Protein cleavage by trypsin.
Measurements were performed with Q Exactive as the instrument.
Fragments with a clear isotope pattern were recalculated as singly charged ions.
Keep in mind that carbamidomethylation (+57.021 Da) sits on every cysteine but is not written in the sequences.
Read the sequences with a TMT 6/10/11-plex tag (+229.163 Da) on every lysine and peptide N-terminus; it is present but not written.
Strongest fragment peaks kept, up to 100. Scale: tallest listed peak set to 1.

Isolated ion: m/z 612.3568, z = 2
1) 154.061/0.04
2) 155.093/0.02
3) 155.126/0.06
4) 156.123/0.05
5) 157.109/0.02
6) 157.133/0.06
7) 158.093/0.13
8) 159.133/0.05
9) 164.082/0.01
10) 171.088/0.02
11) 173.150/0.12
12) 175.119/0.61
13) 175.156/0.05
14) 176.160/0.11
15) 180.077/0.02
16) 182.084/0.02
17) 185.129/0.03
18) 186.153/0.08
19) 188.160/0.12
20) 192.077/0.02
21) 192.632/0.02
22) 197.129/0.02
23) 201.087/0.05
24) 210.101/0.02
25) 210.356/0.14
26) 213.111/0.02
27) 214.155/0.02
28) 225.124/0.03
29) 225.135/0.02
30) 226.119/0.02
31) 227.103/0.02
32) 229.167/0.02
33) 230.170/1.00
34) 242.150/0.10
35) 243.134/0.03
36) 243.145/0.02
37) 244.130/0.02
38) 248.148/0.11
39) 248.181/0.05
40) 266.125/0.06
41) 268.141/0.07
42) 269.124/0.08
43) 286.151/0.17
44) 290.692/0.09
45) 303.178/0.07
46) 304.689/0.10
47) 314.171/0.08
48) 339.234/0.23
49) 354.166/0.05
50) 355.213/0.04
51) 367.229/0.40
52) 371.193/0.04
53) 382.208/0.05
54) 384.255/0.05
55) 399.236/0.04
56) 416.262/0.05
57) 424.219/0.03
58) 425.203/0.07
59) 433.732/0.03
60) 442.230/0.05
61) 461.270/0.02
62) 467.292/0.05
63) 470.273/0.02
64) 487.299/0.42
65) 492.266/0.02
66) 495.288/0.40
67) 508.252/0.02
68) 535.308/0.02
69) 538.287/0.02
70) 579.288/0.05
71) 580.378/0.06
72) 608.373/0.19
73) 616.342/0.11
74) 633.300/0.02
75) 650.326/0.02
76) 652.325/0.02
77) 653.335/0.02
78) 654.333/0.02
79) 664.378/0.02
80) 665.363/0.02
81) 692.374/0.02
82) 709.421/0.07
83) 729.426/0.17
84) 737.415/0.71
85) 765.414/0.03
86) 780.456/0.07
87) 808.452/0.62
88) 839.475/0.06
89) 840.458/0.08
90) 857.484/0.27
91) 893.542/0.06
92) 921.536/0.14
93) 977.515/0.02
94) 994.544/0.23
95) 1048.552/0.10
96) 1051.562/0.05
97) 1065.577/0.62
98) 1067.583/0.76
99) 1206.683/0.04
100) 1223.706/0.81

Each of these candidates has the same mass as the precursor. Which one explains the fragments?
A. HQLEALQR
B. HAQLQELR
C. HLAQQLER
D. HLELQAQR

HQLEALQR, listed as A. Matches among the b and y ions: 14 for A, 3 for B, 3 for C and 6 for D.

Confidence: 99%
Peak assignments: 230.170 (whole tag); 1223.706 (parent); 737.415 (b4); 808.452 (b5); 175.119 (y1); 487.299 (y4); 367.229 (b1); 495.288 (b2); 857.484 (y7); 339.234 (a1); 608.373 (b3); 729.426 (y6); 286.151 (y2-NH3); 921.536 (b6); 158.093 (y1-NH3); 616.342 (y5); 242.150 (internal-QL); 840.458 (y7-NH3); 314.171 (internal-LEA); 303.178 (y2); 780.456 (a5); 709.421 (a4); 839.475 (y7-H2O); 580.378 (a3); 893.542 (a6); 157.133 (internal-AL-CO); 467.292 (a2); 201.087 (internal-EA); 442.230 (internal-QLEA); 416.262 (y3); 399.236 (y3-NH3); 371.193 (internal-QLE); 243.134 (internal-LE); 185.129 (internal-AL); 225.124 (internal-LE-H2O); 461.270 (b6^2+); 470.273 (y4-NH3); 157.109 (y1-H2O); 214.155 (internal-QL-CO)